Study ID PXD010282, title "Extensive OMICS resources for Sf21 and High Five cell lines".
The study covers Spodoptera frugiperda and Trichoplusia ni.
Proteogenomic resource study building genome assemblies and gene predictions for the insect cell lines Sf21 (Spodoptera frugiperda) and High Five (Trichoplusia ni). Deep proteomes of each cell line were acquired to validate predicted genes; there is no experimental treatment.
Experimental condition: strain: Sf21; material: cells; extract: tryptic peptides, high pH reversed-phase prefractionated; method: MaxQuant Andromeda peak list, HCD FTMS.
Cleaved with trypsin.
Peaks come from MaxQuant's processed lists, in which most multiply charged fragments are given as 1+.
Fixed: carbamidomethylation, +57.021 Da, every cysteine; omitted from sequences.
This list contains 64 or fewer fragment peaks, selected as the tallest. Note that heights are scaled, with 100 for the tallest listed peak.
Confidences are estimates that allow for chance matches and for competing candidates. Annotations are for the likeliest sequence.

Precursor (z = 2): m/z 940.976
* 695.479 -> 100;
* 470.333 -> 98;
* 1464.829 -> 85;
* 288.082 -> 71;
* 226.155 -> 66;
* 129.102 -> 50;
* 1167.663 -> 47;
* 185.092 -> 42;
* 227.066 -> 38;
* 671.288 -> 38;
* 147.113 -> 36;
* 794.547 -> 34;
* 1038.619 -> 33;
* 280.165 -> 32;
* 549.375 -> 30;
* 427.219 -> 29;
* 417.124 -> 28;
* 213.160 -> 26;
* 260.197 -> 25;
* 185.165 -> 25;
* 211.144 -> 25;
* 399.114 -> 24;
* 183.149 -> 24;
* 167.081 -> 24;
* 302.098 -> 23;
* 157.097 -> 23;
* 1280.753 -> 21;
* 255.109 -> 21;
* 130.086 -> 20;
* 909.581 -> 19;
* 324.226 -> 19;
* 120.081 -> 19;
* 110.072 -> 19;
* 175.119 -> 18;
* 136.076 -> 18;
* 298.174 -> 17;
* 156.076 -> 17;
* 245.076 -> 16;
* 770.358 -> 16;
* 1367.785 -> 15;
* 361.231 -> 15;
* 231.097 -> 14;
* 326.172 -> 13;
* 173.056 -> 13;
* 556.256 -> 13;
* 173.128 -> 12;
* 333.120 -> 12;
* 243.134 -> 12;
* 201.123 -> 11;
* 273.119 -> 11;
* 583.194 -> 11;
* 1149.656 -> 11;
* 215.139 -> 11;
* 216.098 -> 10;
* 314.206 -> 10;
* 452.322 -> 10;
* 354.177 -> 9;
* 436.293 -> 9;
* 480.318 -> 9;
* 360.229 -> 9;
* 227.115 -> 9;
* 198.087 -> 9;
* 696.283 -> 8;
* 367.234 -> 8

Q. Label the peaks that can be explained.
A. 147.113 = y(1) +K; 260.197 = y(2) +L; 470.333 = y(4) +PL; 695.479 = y(6) +PK; 794.547 = y(7) +V; 909.581 = y(8) +D; 1038.619 = y(9) +E; 1167.663 = y(10) +E; 1280.753 = y(11) +L; 1367.785 = y(12) +S; 1464.829 = y(13) +P; 245.076 = b(2) +[Acetyl]-SD; 302.098 = b(3) +G; 417.124 = b(4) +D; 129.102 = y(1)-H2O; 130.086 = y(1)-NH3; 452.322 = y(4)-H2O; 1149.656 = y(10)-H2O; 227.066 = b(2)-H2O; 399.114 = b(4)-H2O; 583.194 = b(6)-H2O; 696.283 = b(7)-H2O; 157.097 = internal PS-CO; 167.081 = internal PS-H2O; 173.056 = internal DG; 173.128 = internal SL-CO; 183.149 = internal PL-CO; 185.092 = internal PS; 201.123 = internal SL; 211.144 = internal PL; 215.139 = internal LE-CO; 226.155 = internal PK; 243.134 = internal LE; 280.165 = internal PSL-H2O; 288.082 = internal DGD; 298.174 = internal PSL; 324.226 = internal PLL; 427.219 = internal PSLE; 436.293 = internal PKPL; 549.375 = internal PKPLL; 671.288 = internal PSLEED

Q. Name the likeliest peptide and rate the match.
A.
* [Acetyl]-SDGDPSLEEDVPKPLLK - 0.99

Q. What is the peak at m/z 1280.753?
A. The peak at m/z 1280.753 comes from y(11), that is, the last 11 residues (LEEDVPKPLLK), charge 1+.

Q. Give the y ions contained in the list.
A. y1, y2, y4, y6, y7, y8, y9, y10, y11, y12 and y13.